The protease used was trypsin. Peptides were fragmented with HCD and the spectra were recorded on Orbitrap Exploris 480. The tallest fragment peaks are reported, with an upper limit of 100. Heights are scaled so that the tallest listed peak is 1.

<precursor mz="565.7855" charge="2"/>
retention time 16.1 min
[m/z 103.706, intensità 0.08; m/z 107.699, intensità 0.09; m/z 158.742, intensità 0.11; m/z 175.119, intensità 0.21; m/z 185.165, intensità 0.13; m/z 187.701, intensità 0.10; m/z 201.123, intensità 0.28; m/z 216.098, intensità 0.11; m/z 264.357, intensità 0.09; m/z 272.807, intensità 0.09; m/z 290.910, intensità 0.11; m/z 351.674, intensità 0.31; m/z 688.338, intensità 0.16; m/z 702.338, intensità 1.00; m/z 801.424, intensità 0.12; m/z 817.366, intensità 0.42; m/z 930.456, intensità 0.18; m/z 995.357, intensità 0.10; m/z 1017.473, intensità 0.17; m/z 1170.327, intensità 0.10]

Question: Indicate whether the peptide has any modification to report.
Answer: No, nothing to report.

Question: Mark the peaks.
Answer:
175.12,y1 +R
702.34,y6
351.67,y6^2
817.37,y7 +D
930.46,y8 +I
1017.47,y9 +S
201.12,b2 +LS

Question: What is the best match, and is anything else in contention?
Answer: LSIDPETAER (0.99)

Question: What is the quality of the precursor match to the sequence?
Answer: By calculation the m/z is 565.7880, which means an error of -4.5 ppm.

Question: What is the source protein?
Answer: Phosphomethylpyrimidine synthase (CPZ25_011275, A0A4P9CAQ1), residues 386 to 395.